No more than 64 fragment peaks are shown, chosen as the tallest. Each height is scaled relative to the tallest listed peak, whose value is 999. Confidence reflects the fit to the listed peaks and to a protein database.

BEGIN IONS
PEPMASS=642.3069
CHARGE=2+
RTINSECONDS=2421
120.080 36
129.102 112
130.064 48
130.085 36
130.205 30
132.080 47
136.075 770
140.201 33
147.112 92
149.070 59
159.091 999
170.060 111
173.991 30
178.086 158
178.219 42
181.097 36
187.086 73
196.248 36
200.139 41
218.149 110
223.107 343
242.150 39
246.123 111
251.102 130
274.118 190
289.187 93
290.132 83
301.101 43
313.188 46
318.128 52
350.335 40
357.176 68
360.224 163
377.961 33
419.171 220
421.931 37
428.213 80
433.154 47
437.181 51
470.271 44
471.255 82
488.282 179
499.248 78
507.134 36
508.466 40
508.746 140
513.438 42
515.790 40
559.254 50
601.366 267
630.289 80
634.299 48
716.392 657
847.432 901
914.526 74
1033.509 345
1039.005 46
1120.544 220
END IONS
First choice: YSWMDIQAAAK (prob. 99%)
PTMs: none
Molecular formula: C58H86N14O17S
Calculated mass: 1282.6016 Da
Matched intensity: 82%
Taxon: Flavobacterium johnsoniae
Observed mass: 1282.599 Da
Peak labels: 147.112 is y1 | 218.149 is y2 | 289.187 is y3 | 360.224 is y4 | 488.282 is y5 | 601.366 is y6 | 716.392 is y7 | 847.432 is y8 | 1033.509 is y9 | 1120.544 is y10 | 251.102 is b2 | 437.181 is b3 | 129.102 is y1-H2O | 130.085 is y1-NH3 | 200.139 is y2-H2O | 471.255 is y5-NH3 | 508.746 is y9-NH3^2 | 419.171 is b3-H2O | 223.107 is a2 | 242.150 is int. IQ | 246.123 is int. SW-CO | 274.118 is int. SW | 290.132 is int. WM-CO | 313.188 is int. IQA | 318.128 is int. WM | 357.176 is int. DIQ | 428.213 is int. DIQA | 433.154 is int. WMD | 136.075 is Imm-Y | 159.091 is Imm-W

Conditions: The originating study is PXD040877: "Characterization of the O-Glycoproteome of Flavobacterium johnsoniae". The biological material was derived from Flavobacterium johnsoniae UW101. Recorded for this sample: strain: UW101; extract: SDS-PAGE gel bands, trypsin digest. The proteins were cleaved with trypsin. The measurements were made on Orbitrap Fusion Lumos.